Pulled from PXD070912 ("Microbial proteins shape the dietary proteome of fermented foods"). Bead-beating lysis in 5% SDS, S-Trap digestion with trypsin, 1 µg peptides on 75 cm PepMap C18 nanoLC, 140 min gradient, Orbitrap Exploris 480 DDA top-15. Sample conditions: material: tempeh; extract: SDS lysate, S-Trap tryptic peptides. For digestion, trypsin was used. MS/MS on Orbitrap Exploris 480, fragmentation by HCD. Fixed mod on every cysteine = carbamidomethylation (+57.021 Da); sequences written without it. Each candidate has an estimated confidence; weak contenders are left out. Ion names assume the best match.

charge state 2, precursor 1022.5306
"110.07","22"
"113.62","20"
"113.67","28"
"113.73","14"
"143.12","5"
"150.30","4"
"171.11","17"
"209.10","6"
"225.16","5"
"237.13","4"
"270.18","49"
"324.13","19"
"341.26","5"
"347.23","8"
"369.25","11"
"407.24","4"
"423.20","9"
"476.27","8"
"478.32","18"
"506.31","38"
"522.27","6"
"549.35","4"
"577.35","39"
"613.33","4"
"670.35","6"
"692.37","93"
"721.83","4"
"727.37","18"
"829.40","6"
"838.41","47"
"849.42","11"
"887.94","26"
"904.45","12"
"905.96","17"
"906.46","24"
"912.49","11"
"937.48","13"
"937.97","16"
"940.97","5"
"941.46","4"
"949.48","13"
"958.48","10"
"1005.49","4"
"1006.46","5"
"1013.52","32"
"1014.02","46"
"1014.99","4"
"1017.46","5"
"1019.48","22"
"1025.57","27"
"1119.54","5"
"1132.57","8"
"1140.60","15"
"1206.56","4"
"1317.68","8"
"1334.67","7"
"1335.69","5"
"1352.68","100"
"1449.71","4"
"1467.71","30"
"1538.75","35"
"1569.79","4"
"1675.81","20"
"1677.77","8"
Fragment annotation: y3 +LSK (347.23), y4 +E (476.27), y5 +H (613.33), y6 +G (670.35), y7 +G (727.37), y9 +GK (912.49), y10 +L (1025.57), y11 +D (1140.60), y13 +PD (1352.68), y14 +D (1467.71), y15 +A (1538.75), y16 +H (1675.81), y16++ (838.41), y17++ +V (887.94), y18++ +V (937.48), b2 +AV (171.11), b3 +V (270.18), b4 +V (369.25), b5 +H (506.31), b6 +A (577.35), b7 +D (692.37), b9 +PD (904.45), b10 +D (1019.48), b11 +L (1132.57), b13 +GK (1317.68), b17++ (849.42), b18++ +L (905.96), b19++ +S (949.48), y13-H2O (1334.67), y14-H2O (1449.71), y16-H2O++ (829.40), a2 (143.12), a4 (341.26), a5 (478.32), a6 (549.35), prec-H2O++ (1013.52), prec-NH3++ (1014.02), int(HA) (209.10), int(VH) (237.13), int(HAD) (324.13), int(VVHA) (407.24), int(VHAD) (423.20), H immonium (110.07), b18++ iso1 (906.46), y18++ iso1 (937.97)
Top hit: AVVVHADPDDLGKGGHELSK [99%]
Elemental formula: C88H142N26O30 | Calculated monoisotopic mass: 2043.0385 Da | Precursor mass error: +4.0 ppm | Backbone bonds with an ion: 16 of 19 | Neutral mass: 2043.047 Da | Stretches of unproven order: A1-V2, P8-D9, G12-K13